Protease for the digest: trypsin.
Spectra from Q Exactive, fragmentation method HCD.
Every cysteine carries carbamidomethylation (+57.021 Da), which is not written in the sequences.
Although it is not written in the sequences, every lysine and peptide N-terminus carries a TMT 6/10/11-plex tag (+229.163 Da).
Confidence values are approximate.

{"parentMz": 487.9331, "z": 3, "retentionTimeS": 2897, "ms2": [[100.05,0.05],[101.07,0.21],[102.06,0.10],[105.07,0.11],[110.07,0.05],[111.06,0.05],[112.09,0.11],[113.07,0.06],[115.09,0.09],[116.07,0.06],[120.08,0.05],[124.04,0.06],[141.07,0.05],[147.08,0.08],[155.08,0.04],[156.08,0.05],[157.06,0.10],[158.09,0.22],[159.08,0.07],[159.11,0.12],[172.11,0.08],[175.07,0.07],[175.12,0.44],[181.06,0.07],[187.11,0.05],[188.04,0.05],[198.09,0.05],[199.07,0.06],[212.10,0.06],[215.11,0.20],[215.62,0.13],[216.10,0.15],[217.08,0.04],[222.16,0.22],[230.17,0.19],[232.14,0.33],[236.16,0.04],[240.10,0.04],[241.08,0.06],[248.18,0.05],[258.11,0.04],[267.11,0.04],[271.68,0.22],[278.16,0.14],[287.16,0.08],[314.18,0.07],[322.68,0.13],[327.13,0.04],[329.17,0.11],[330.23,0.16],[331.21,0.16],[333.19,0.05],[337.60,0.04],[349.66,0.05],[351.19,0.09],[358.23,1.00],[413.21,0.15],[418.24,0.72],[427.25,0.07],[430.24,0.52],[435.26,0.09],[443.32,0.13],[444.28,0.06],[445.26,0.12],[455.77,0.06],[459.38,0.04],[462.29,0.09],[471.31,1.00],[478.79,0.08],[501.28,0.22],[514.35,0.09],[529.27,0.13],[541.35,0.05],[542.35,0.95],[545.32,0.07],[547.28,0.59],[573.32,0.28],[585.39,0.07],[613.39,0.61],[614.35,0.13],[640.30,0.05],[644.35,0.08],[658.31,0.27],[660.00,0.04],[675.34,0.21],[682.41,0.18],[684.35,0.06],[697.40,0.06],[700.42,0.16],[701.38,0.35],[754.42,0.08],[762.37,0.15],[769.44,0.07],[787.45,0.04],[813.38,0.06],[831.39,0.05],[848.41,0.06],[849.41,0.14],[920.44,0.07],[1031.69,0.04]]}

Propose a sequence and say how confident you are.
QIAASSQESVGR
Match probability: 99%

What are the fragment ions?
b1 = 358.23 | b2 = 471.31 | b3 = 542.35 | y4 = 418.24 | b4 = 613.39 | y5 = 547.28 | y1 = 175.12 | y2 = 232.14 | y6-NH3 = 658.31 | y1-NH3 = 158.09 | y6 = 675.34 | Q immonium = 101.07 | y2-NH3 = 215.11 | intact tag = 230.17 | b5-H2O = 682.41 | a1 = 330.23 | y3 = 331.21 | b5 = 700.42 | y7 = 762.37 | int(SQ) = 216.10 | y8 = 849.41 | a2 = 443.32 | y5-H2O = 529.27 | int(SV-CO) = 159.11 | y6-H2O(2+) = 329.17 | R-NH3 immonium = 112.09 | int(SS-H2O) = 157.06 | E immonium = 102.06 | a3 = 514.35 | int(SS-CO) = 147.08 | b6-H2O = 769.44 | y3-NH3 = 314.18 | int(SS) = 175.07 | int(AS) = 159.08 | a4 = 585.39 | y9 = 920.44 | int(ES-H2O) = 199.07 | int(SQ-H2O) = 198.09 | int(AS-H2O) = 141.07 | y8-H2O = 831.39 | int(SV) = 187.11 | b6 = 787.45 | int(QE) = 258.11 | int(ES) = 217.08 | int(QE-H2O) = 240.10

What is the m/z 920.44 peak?
The ion y9 accounts for m/z 920.44: the last 9 residues (ASSQESVGR), charge 1+.

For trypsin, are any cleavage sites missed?
The peptide contains none.

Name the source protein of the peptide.
Delta-1-pyrroline-5-carboxylate synthase (Aldh18a1, Q9Z110), residues 442 to 453.